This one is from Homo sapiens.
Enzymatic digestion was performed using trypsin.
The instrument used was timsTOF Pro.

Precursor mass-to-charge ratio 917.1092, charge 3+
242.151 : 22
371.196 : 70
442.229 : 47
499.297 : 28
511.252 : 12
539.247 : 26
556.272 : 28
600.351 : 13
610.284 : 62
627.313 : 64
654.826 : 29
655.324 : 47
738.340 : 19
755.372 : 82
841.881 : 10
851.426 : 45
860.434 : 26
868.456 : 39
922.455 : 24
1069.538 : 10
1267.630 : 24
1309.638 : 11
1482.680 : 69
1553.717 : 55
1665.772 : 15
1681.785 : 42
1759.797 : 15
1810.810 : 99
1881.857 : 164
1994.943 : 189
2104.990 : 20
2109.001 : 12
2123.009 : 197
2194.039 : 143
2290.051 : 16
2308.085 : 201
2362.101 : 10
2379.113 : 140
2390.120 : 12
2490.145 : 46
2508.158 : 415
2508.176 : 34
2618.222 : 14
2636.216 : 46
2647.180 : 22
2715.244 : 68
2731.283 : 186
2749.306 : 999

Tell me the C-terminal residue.
Arginine, symbol R.

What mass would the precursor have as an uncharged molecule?
Subtract 1.00728 from the m/z and multiply the result by 3: 2748.306 Da.

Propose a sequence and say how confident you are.
* LQEANAQLAEQAC(pam)PHDVEMTPVQR | secure, 99%

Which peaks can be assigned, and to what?
242.151	b2
371.196	b3
442.229	b4
499.297	y4
539.247	b5-17
556.272	b5
600.351	y5
610.284	b6-17
627.313	b6
654.826	y11^2+
738.340	b7-17
755.372	b7
851.426	b8-17
860.434	y7
868.456	b8
922.455	b9-17
1267.630	b12
1482.680	y12
1553.717	y13
1681.785	y14
1810.810	y15
1881.857	y16
1994.943	y17
2104.990	y18-18
2123.009	y18
2194.039	y19
2290.051	y20-18
2308.085	y20
2362.101	y21-17
2379.113	y21
2490.145	y22-18
2508.158	y22
2618.222	y23-18
2636.216	y23
2749.306	prec

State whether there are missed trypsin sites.
Missed cleavages: none.

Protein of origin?
Lethal(2) giant larvae protein homolog 1 (LLGL1, Q15334), residues 685 to 708.